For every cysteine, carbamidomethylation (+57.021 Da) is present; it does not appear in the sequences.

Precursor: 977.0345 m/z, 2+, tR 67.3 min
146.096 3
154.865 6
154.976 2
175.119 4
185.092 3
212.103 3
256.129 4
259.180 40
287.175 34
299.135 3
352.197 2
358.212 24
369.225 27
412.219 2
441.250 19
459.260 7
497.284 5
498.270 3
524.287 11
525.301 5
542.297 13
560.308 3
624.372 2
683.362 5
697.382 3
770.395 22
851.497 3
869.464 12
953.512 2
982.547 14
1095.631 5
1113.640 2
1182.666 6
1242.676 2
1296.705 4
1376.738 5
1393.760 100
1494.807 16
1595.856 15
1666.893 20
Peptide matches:
1) [Delta:H(2)C(2)]-FLATTPNSLLVSWQPPR - 0.70
2) none of these - 0.30
Precursor neutral mass: 1952.054 Da
Ions assigned:
y(1) 175.119
y(3) 369.225
y(4) 497.284
y(5) 683.362
y(6) 770.395
y(7) 869.464
y(8) 982.547
y(9) 1095.631
y(10) 1182.666
y(11) 1296.705
y(12) 1393.760
y(12)++ 697.382
y(13) 1494.807
y(14) 1595.856
y(15) 1666.893
b(2) 287.175
b(3) 358.212
b(4) 459.260
b(5) 560.308
y(3)-NH3 352.197
y(12)-NH3 1376.738
b(4)-H2O 441.250
b(5)-H2O 542.297
b(9)-H2O 953.512
a(1) 146.096
a(2) 259.180
internal-PN 212.103
internal-PNS 299.135
internal-PNSL 412.219
internal-PNSLL 525.301
internal-PNSLLV 624.372

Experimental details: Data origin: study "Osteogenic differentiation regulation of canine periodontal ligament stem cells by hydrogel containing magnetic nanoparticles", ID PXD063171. Sample species: Canis lupus lupus. Recorded for this sample: material: periodontal ligament stem cells. Digestion: trypsin. Data were collected on Q Exactive.